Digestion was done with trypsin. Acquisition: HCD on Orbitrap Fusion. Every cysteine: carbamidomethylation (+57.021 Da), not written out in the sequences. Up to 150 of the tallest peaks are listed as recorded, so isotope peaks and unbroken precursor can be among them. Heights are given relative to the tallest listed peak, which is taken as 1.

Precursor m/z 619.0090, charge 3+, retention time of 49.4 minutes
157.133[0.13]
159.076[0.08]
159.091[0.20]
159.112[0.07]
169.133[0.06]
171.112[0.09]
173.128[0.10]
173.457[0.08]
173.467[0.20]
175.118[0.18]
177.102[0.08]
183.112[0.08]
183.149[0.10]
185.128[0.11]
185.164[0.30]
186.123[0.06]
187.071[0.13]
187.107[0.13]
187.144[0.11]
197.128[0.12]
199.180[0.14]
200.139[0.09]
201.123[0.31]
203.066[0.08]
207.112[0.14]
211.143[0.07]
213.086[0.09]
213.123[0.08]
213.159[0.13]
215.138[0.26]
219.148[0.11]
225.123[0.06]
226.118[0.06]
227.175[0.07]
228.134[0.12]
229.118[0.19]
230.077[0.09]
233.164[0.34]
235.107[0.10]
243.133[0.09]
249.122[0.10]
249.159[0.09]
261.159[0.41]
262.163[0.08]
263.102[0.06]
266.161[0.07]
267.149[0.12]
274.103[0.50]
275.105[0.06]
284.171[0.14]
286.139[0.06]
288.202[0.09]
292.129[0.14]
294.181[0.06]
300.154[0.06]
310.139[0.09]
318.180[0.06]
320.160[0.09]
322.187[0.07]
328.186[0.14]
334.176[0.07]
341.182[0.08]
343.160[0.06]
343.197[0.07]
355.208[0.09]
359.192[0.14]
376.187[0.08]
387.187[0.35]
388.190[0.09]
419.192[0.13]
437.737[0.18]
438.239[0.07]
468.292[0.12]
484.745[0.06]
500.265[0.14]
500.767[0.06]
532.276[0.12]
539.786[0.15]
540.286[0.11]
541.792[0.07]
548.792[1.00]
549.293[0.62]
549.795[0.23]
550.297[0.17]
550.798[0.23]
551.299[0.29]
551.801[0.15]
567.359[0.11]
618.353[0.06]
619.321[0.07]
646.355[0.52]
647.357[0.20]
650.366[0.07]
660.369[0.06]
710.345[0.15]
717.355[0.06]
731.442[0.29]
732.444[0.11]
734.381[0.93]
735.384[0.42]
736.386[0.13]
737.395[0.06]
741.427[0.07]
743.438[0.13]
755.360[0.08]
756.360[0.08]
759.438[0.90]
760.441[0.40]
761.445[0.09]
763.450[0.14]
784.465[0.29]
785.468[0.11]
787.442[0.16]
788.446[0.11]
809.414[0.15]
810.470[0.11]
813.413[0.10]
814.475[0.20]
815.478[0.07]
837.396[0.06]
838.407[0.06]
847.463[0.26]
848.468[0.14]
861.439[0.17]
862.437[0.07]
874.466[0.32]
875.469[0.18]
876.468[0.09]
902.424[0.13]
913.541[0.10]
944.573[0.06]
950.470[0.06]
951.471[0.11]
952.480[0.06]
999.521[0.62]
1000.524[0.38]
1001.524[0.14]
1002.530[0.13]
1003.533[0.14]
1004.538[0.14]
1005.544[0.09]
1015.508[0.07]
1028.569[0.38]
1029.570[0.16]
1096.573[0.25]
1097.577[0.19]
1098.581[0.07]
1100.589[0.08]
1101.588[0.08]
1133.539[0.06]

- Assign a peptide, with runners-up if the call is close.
  KVDVGFLPPDGYVLAHK
Conf.: 99%

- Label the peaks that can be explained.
  284.171 y2+, 355.208 y3+, 468.292 y4+, 567.359 y5+, 787.442 y7+, 999.521 y9+, 500.265 y9++, 1096.573 y10+, 548.792 y10++, 343.197 b3+, 646.355 b6+, 759.438 b7+, 266.161 y2-H2O+, 539.786 y10-H2O++, 211.143 b2-NH3+, 213.123 b4-NH3++, 741.427 b7-H2O+, 731.442 a7+, 310.139 PPD internal, 318.180 GFL internal, 320.160 GYV internal, 322.187 LAH internal, 419.192 DVGF internal, 500.767 y9++ M+1, 540.286 y10-H2O++ M+1, 549.293 y10++ M+1, 549.795 y10++ M+2, 550.297 y10++ M+3, 647.357 b6+ M+1, 732.444 a7+ M+1, 760.441 b7+ M+1, 761.445 b7+ M+2, 788.446 y7+ M+1, 1000.524 y9+ M+1, 1001.524 y9+ M+2, 1002.530 y9+ M+3, 1097.577 y10+ M+1, 1098.581 y10+ M+2

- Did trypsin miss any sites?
  Missed sites: 1, after K1.

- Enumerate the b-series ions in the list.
  b3, b6 and b7.